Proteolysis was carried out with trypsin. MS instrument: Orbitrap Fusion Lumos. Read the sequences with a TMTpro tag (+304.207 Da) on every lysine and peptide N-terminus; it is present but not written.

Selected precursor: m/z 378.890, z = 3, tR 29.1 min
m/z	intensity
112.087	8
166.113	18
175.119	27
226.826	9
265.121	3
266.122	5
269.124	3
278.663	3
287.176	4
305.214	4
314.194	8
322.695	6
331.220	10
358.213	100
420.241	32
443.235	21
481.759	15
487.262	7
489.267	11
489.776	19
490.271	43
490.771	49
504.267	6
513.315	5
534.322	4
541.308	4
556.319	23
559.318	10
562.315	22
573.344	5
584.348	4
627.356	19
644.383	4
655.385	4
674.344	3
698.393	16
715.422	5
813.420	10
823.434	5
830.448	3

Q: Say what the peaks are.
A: 175.119: y1 +R, 331.220: y2 +R, 166.113: y2(2+), 573.344: y4 +LE, 287.176: y4(2+), 644.383: y5 +A, 322.695: y5(2+), 715.422: y6 +A, 358.213: y6(2+), 420.241: b1 +D, 562.315: b3 +AA, 314.194: y2-NH3, 443.235: y3-NH3, 556.319: y4-NH3, 278.663: y4-NH3(2+), 627.356: y5-NH3, 698.393: y6-NH3, 534.322: a3, 112.087: R-NH3 immonium, 305.214: cleaved tag

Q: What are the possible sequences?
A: DAALERR (99%)

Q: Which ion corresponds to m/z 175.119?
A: The peak at m/z 175.119 is assigned to y1, which represents the last residue (R), charge 1+.